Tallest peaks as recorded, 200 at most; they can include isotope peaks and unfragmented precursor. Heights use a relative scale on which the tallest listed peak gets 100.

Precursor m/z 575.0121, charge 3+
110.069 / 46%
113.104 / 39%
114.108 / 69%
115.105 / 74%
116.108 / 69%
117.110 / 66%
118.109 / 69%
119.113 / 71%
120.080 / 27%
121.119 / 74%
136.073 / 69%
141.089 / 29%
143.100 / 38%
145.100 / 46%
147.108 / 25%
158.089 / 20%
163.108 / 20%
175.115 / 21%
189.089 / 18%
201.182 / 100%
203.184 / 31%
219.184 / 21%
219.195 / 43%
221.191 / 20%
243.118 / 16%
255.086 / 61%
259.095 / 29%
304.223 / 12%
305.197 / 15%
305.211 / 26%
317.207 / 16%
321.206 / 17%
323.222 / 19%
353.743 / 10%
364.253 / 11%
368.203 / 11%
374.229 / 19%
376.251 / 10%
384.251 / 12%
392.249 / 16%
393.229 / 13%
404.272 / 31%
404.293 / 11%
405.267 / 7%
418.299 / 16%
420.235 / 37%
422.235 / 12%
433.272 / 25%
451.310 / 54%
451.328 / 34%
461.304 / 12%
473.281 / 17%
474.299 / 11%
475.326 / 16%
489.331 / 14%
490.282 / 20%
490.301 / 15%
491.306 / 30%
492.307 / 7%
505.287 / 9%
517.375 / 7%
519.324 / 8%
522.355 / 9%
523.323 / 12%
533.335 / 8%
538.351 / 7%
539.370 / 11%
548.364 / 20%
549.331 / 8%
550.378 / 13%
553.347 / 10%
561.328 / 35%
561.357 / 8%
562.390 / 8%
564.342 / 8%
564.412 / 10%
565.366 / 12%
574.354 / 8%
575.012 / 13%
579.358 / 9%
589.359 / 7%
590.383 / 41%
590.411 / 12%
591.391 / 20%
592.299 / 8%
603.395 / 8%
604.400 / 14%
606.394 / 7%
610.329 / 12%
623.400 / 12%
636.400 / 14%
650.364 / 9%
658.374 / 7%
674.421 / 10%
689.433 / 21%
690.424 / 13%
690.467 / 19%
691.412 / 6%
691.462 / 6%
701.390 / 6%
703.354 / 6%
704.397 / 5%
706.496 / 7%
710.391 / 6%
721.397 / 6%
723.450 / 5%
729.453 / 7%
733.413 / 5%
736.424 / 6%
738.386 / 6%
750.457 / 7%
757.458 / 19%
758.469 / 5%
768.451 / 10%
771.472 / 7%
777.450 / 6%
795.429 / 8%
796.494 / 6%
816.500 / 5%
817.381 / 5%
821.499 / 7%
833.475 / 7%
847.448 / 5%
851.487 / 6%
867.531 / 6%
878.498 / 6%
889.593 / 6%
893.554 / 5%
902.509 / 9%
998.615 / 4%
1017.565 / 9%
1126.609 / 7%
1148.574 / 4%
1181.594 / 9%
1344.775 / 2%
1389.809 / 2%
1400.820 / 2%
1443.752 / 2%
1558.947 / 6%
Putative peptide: (+304.21)-QQLIDDVRK(+304.21) (very likely, 90%)
Modifications: an iTRAQ 8-plex tag on the N-terminus and an iTRAQ 8-plex tag on K9
Monoisotopic mass: 1722.0249 Da
Precursor mass error: -6.1 ppm
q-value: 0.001
Protein: 6-phosphogluconate dehydrogenase, decarboxylating (Ahy_A04g017421, A0A445DAZ1)
Location: 326-334
Identified fragments: 121.12 reporter, 115.11 reporter, 119.11 reporter, 114.11 reporter, 116.11 reporter, 118.11 reporter, 117.11 reporter, 451.31 y1, 590.38 y2-NH3, 113.10 reporter, 561.33 b2, 305.21 intact tag, 433.27 b1, 591.39 y2-NH3 isotope, 575.01 precursor+++, 353.74 y3++, 674.42 b3, 902.51 b5, 1017.57 b6, 533.34 a2, 405.27 a1, 706.50 y3, 821.50 y4

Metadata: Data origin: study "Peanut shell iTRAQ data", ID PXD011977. organism=Arachis hypogaea. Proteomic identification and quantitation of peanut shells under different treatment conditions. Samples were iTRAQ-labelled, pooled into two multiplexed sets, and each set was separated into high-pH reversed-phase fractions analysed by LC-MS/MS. Recorded for this sample: run type: fraction series; material: shell; extract: high-pH reversed-phase peptide fraction; itraq channels: mixed treatment conditions. Enzymatic digestion was performed using trypsin. The mass spectrometer used for acquisition was TripleTOF 5600.